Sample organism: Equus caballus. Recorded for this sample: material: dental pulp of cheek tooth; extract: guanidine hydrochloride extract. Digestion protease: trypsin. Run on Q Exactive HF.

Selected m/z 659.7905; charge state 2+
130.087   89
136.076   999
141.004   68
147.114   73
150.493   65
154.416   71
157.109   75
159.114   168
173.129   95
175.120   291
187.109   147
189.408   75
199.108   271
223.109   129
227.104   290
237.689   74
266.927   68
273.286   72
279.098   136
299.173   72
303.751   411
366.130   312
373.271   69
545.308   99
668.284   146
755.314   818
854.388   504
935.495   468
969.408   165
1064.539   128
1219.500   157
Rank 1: VSYDVSGFC(+57.02)ER - secure, 99%
Molecular formula: C56H83N15O20S
Explained intensity: 59%
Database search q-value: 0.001
Protein match: Myosin IF (MYO1F, A0A9L0TSY5)
Protein's organism: Equus caballus
Identified fragments: 136.076 Y immonium, 157.109 y(1)-H2O, 159.114 a(2), 175.120 y(1), 187.109 b(2), 279.098 int(YD), 366.130 int(SYD), 668.284 y(5), 755.314 y(6), 854.388 y(7), 969.408 y(8), 1219.500 y(10)